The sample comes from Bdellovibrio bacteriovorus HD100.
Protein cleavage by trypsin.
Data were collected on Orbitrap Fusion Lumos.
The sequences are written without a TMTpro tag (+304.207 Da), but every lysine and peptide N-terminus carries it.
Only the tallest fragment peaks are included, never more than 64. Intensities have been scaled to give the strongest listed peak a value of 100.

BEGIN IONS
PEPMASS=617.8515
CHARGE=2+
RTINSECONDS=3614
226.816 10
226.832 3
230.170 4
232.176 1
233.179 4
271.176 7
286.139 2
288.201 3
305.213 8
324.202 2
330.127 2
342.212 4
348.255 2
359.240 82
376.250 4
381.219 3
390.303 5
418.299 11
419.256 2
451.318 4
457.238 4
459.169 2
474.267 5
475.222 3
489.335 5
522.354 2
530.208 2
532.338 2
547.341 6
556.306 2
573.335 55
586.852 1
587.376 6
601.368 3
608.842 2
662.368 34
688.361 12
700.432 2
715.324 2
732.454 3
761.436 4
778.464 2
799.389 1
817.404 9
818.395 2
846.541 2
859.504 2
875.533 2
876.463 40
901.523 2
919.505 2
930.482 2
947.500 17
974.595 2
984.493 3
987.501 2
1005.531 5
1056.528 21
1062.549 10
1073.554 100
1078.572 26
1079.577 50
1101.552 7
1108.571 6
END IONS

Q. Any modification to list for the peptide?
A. Nope.

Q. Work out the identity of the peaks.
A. {"288.201": "y2", "359.240": "y3", "474.267": "y4", "573.335": "y5", "688.361": "y6", "817.404": "y7", "418.299": "b1", "547.341": "b2", "662.368": "b3", "761.436": "b4", "876.463": "b5", "947.500": "b6", "271.176": "y2-NH3", "342.212": "y3-NH3", "457.238": "y4-NH3", "556.306": "y5-NH3", "799.389": "y7-H2O", "390.303": "a1", "919.505": "a6", "608.842": "precursor-H2O²⁺", "286.139": "internal VDA", "330.127": "internal DVD", "459.169": "internal EDVD", "305.213": "cleaved tag"}

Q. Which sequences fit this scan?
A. IEDVDALR
Probability: 0.99

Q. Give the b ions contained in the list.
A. b1, b2, b3, b4, b5 and b6.

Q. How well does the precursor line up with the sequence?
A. The calculated m/z is 617.8518, so the error is -0.4 ppm.

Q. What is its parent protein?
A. Aminopeptidase N (pepN, Q6MK88), residues 340 to 347.